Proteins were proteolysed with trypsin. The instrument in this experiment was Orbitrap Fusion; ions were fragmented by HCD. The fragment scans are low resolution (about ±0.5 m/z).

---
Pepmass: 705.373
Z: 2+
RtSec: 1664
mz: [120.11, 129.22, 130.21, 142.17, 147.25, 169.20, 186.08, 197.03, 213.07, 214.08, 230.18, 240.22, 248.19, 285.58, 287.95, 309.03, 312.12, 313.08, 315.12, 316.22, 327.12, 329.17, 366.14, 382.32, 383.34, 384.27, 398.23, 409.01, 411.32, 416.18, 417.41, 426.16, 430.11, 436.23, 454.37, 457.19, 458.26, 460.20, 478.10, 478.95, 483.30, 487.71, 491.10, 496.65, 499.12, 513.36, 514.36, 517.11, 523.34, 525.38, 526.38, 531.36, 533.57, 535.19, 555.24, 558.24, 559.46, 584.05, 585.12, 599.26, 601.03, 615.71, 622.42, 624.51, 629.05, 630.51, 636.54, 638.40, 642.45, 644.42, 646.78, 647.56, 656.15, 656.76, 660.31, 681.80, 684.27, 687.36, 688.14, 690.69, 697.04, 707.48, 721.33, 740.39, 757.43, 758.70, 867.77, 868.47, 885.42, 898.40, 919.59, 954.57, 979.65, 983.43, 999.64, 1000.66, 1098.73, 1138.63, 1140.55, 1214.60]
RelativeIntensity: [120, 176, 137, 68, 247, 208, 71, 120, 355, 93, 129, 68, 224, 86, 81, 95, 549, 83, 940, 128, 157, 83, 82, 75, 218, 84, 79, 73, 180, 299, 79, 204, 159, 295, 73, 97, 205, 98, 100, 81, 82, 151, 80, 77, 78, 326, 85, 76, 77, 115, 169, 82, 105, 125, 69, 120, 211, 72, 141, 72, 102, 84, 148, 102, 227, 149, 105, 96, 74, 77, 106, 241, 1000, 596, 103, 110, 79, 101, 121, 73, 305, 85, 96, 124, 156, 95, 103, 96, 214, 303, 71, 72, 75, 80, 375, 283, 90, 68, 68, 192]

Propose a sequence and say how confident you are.
  VPDVNQQAAATPAK	confident

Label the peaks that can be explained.
y1 (147.25), a2 (169.20), b2 (197.03), b3 (312.12), y3 (315.12), y4-H2O (398.23), b4 (411.32), y4 (416.18), b5 (525.38), y6 (558.24), y13 2+ (656.15), y8-NH3 (740.39), y8 (757.43), y9 (885.42), y10 (999.64), y10 13C (1000.66), y11 (1098.73)